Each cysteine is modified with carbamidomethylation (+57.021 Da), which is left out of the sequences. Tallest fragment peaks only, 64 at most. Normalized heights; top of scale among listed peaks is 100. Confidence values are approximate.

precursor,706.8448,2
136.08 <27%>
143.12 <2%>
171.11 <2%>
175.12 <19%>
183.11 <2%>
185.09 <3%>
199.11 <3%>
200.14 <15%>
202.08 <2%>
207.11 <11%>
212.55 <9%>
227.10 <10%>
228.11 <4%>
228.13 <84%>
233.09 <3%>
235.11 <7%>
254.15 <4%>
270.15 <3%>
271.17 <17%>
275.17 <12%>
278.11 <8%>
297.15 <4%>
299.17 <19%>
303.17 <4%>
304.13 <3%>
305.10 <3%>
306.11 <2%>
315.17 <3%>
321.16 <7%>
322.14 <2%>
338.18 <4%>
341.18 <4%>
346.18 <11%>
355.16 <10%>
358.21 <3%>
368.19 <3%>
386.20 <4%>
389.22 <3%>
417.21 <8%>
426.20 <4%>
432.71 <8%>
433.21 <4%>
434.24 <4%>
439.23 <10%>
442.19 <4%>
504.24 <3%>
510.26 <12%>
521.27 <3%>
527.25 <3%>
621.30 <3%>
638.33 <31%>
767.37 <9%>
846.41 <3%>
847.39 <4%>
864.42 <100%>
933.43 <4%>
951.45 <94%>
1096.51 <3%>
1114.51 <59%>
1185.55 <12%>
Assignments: 136.08 is immonium Y; 143.12 is GL-CO internal; 171.11 is GL internal; 175.12 is y1; 185.09 is SP internal; 199.11 is PE-CO internal; 200.14 is a3; 207.11 is AY-CO internal; 227.10 is PE internal; 228.13 is b3; 235.11 is AY internal; 271.17 is a4; 299.17 is b4; 304.13 is AYS-H2O internal; 321.16 is y2-NH3; 322.14 is AYS internal; 338.18 is y2; 355.16 is PEQ internal; 426.20 is PEQA internal; 432.71 is y7 2+; 439.23 is y3; 442.19 is SPEQ internal; 510.26 is y4; 527.25 is PEQAT internal; 621.30 is y5-NH3; 638.33 is y5; 767.37 is y6; 846.41 is y7-H2O; 847.39 is y7-NH3; 864.42 is y7; 933.43 is y8-H2O; 951.45 is y8; 1096.51 is y9-H2O; 1114.51 is y9; 1185.55 is y10
Possible identities:
* GGLAYSPEQATYR, probability 0.99
Mods: none; Formula: C62H93N17O21; Theoretical neutral mass: 1411.6732 Da; Mass error: +1.3 ppm; Explained intensity: 84%; Measured neutral mass: 1411.675 Da; Stretches of unproven order: G1-L3

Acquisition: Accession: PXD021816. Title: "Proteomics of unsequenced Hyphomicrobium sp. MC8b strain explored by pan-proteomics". Material from Hyphomicrobium sp. MC8b was analysed. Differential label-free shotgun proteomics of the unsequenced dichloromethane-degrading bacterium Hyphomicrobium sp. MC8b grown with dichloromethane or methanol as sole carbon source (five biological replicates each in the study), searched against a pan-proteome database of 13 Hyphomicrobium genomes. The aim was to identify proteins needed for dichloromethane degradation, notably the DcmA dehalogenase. Conditions of this sample: strain: MC8b; material: cells; medium: mineral minimal medium; time: exponential phase; genome: PRJEB40967. The digest was prepared with trypsin. Instrument used: Q Exactive HF.